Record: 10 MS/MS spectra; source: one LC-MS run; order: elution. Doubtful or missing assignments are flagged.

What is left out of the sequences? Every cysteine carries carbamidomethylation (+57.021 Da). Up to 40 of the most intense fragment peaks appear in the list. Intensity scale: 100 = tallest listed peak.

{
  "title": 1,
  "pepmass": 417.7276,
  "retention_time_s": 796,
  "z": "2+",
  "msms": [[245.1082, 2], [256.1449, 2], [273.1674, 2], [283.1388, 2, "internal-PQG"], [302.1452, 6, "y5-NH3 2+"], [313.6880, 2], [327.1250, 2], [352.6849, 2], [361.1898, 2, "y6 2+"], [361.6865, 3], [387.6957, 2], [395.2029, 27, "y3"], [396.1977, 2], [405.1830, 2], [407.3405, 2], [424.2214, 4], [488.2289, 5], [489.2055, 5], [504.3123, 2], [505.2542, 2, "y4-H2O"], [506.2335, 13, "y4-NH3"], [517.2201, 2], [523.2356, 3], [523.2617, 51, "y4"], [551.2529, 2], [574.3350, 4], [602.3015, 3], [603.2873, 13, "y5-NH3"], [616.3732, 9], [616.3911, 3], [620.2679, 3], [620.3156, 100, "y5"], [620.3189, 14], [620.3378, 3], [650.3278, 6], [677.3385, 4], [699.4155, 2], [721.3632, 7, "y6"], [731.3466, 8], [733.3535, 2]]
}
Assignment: ITPQGYR
Match confidence: 0.98

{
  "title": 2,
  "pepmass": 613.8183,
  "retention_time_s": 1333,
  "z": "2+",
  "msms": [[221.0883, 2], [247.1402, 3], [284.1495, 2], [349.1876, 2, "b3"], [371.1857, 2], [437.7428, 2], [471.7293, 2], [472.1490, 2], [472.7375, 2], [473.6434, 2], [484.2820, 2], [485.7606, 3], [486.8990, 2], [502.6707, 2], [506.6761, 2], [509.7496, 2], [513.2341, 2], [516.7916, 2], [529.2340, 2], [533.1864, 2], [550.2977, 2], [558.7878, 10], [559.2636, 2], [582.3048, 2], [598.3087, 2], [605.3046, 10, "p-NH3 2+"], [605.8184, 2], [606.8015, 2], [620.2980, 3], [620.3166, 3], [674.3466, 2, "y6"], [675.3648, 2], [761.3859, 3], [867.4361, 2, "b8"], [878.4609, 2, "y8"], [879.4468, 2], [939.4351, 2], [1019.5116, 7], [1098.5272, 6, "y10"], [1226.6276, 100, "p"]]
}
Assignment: KGYGFSNLGQR
Match confidence: 0.90

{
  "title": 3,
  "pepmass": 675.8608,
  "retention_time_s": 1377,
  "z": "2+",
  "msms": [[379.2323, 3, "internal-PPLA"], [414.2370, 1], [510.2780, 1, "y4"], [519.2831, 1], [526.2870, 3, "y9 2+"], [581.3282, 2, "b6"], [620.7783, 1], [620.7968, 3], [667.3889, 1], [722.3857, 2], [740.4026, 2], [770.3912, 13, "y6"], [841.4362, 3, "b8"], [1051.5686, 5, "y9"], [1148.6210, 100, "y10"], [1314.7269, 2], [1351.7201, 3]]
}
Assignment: TTPPLAPYPHTR
Match confidence: 0.90

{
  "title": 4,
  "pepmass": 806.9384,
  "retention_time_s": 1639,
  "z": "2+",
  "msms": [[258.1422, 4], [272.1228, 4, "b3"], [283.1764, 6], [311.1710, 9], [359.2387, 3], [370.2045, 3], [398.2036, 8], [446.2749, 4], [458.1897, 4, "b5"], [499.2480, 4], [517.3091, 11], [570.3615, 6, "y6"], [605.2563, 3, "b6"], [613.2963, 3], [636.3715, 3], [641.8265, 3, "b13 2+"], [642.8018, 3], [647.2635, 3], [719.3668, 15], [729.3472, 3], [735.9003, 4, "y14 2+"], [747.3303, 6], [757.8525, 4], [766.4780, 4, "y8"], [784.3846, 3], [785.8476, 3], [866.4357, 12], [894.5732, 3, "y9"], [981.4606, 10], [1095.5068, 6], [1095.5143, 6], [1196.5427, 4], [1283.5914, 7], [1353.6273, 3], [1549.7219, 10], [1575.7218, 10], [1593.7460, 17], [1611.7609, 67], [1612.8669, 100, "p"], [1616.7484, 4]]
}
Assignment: AAEADFNKPVPAAALK
Match confidence: 0.90
Probable co-eluting peptide: VGTASTNDFSDASLAR, charge 2, m/z 806.38; its peaks: 258.1422 = b3, 359.2387 = y3, 446.2749 = y4, 517.3091 = y5, 719.3668 = y7, 866.4357 = y8, 981.4606 = y9, 1095.5068 = y10, 1283.5914 = y12

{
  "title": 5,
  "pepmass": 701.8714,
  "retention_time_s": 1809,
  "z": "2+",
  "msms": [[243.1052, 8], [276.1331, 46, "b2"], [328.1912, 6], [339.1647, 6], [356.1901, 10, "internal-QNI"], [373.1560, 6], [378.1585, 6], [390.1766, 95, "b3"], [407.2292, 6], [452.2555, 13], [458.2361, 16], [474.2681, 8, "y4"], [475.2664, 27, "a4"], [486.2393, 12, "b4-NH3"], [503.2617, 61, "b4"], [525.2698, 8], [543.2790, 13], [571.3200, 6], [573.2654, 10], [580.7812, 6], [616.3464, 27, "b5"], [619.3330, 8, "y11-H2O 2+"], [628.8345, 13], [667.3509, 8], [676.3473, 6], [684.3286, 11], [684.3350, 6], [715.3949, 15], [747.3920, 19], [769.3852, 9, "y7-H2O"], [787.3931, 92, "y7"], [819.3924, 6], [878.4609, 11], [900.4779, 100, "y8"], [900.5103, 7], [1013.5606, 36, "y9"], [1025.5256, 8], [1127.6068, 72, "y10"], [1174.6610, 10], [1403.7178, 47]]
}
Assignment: FQNILSPEQQAK
Match confidence: 0.90

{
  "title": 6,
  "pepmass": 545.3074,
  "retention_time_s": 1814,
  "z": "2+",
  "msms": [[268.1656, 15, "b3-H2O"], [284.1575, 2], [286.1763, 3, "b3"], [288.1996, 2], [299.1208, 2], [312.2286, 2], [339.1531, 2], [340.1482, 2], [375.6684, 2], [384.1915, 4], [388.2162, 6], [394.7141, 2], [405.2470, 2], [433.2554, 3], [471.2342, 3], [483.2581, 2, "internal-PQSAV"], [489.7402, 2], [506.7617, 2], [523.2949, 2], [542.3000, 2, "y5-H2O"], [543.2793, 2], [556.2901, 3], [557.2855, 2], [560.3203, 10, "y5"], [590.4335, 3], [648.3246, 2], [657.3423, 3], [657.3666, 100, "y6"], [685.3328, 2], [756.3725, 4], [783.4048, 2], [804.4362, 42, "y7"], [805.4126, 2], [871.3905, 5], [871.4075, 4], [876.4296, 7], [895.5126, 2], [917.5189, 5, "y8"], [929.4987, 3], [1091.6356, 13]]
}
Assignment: ATIFPQSAVR
Match confidence: 0.90

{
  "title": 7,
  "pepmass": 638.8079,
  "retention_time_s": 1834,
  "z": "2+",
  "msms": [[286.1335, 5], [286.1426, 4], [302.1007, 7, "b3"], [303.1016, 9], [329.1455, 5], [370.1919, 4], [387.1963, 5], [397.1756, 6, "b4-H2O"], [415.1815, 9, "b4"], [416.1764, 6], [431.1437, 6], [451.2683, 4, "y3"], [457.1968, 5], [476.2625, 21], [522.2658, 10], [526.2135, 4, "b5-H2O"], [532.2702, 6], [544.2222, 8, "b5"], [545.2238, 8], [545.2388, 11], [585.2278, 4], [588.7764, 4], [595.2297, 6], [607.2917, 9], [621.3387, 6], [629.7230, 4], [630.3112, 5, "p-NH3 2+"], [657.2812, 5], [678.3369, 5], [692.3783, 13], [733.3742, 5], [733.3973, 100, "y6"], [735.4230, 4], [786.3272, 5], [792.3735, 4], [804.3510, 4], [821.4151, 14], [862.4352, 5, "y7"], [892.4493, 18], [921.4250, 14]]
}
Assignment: EGDLEPGQYLR
Match confidence: 0.90
Probable co-eluting peptide: AGADAAEAVFAER, charge 2, m/z 639.31; its peaks: 522.2658 = y4, 621.3387 = y5, 657.2812 = b8, 821.4151 = y7, 892.4493 = y8

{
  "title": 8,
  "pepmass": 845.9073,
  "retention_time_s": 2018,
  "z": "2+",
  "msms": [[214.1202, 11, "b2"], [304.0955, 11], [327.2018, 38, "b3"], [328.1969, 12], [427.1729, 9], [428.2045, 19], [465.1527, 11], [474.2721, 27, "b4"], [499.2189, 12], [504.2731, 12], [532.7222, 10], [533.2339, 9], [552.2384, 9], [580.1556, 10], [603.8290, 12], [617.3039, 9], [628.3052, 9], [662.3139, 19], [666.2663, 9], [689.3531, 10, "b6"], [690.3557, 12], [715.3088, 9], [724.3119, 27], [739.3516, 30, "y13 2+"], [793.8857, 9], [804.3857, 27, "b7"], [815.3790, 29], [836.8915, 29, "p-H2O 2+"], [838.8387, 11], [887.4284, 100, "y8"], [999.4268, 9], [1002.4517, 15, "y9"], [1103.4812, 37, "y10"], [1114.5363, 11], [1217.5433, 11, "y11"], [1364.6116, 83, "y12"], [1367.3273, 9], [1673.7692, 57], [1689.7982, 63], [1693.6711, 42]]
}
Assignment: NVIFNTDPENDLSGR
Match confidence: 0.90

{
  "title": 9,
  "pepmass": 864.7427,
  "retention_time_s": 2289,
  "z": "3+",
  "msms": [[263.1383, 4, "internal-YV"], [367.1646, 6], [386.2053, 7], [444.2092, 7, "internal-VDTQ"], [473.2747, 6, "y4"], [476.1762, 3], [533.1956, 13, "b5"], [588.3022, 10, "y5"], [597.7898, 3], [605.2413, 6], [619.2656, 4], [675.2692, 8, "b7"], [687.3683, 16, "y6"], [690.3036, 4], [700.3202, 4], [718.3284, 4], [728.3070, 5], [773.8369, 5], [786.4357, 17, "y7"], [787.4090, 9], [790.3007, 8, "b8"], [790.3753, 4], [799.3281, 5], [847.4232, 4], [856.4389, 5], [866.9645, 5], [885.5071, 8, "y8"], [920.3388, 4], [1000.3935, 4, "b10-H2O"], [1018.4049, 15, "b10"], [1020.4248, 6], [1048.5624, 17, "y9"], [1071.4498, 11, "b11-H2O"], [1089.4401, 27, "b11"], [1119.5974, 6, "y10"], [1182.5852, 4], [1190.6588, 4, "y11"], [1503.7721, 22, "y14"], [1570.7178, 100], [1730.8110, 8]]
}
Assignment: ACETAAADEVAPESAAYVVVDTQPK
Match confidence: 0.99

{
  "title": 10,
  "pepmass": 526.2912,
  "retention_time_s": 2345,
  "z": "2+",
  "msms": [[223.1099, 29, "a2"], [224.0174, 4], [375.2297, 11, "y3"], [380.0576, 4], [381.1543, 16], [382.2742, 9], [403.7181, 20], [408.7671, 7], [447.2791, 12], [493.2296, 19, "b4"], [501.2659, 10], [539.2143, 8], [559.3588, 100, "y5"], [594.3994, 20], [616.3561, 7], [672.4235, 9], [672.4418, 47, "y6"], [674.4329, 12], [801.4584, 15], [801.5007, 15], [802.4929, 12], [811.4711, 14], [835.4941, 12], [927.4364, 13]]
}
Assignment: SYEILASLR
Match confidence: 0.45
Other candidates: SYEILASIR - 0.45

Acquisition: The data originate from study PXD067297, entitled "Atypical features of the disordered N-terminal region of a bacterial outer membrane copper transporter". The sample was sourced from Caulobacter vibrioides NA1000. Periplasmic/OM extraction with Zwittergent, FASP digestion with trypsin or trypsin/Glu-C, nanoElute C18 column, timsTOF Pro PASEF, Mascot search. Recorded for this sample: strain: NA1000; medium: PYE. Digested with trypsin. MS instrument: timsTOF Pro.